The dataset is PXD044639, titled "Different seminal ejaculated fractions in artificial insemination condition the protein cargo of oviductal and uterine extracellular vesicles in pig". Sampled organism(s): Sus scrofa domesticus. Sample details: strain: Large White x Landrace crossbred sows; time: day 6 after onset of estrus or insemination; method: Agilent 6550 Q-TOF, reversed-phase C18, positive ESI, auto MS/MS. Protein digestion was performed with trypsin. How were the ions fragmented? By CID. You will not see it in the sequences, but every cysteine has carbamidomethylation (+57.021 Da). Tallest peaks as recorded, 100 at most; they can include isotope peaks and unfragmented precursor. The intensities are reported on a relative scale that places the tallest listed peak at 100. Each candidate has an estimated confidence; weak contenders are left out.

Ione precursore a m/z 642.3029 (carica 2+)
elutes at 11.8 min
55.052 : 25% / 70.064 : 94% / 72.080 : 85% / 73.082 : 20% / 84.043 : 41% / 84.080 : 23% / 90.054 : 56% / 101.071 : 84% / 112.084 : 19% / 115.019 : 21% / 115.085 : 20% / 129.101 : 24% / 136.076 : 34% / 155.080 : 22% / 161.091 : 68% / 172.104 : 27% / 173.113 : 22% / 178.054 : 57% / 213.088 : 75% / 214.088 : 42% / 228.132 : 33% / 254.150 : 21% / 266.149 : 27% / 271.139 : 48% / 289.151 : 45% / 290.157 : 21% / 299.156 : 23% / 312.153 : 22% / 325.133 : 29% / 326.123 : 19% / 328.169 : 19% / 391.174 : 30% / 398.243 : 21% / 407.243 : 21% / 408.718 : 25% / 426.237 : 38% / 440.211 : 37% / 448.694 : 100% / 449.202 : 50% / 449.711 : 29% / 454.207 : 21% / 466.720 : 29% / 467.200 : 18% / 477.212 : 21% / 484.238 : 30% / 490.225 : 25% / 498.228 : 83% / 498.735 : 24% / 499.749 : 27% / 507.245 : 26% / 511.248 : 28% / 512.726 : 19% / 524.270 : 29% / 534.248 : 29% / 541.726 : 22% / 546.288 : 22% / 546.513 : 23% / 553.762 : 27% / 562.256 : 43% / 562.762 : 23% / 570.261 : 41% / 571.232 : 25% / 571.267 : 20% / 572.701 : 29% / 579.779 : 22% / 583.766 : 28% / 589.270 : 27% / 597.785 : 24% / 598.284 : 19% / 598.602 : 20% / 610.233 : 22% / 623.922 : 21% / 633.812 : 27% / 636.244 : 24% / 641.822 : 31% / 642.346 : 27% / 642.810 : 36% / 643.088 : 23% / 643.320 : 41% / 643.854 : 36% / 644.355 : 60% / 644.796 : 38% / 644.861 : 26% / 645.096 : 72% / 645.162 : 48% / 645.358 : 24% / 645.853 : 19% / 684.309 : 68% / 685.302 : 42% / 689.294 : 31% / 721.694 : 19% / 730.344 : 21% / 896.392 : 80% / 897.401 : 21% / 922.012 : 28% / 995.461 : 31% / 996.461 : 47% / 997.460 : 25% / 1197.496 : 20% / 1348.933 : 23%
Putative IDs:
1) LGHDFNPDVQAA [very strong, 99%]
Share of listed intensity explained: 35%; Bonds covered: 6 of 11; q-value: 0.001; Cleavage: one end was not made by the enzyme; Order taken from the database: L1-F5, P7-D8
Fragment assignments:
70.064  imm. P
72.080  imm. V
84.043  imm. Q-NH3
90.054  y1
101.071  imm. Q
161.091  y2
271.139  y3-H2O
289.151  y3
312.153  internal PDV
440.211  internal PDVQ
448.694  b8(2+)
498.228  b9(2+)
511.248  internal PDVQA
562.256  b10(2+)
562.762  b10(2+)+i
570.261  b5
571.267  b5+i
589.270  b11-NH3(2+)
597.785  b11(2+)
598.284  b11(2+)+i
684.309  b6
896.392  b8
897.401  b8+i
995.461  b9